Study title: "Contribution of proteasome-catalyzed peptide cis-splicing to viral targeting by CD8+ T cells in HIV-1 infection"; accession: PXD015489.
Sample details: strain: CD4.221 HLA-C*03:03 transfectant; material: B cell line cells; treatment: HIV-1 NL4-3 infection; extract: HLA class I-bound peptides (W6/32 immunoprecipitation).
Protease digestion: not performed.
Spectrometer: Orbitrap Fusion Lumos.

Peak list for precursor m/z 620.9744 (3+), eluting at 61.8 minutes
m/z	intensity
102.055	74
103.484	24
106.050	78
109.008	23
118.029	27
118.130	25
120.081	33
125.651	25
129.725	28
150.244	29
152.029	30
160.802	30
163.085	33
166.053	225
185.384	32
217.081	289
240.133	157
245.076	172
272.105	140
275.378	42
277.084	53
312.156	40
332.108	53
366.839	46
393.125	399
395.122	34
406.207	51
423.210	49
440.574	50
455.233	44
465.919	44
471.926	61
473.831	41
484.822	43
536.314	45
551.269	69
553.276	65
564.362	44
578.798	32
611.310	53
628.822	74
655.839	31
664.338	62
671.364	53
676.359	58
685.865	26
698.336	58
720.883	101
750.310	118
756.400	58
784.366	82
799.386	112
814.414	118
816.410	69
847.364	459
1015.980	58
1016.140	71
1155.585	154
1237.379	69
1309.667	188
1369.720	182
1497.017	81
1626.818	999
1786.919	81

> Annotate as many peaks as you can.
ion	m/z
y1+	106.050
b3+	423.210
b4+	551.269
b5+	698.336
b6+	799.386
b9+	1155.585
b10++	628.822
b11+	1369.720
b12++	720.883
b13++	756.400
b14+	1626.818
y2-H2O+	217.081
y3-H2O+	332.108
b7-H2O++	455.233
b11-H2O++	676.359
imm(E)	102.055
imm(F)	120.081

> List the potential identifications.
REHQFTKIDTIAADES, very high, 99%

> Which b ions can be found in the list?
b3, b4, b5, b6, b9, b10, b11, b12, b13 and b14.

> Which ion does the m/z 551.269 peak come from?
The signal at m/z 551.269 corresponds to b4+, namely the first 4 residues (REHQ), charge 1+.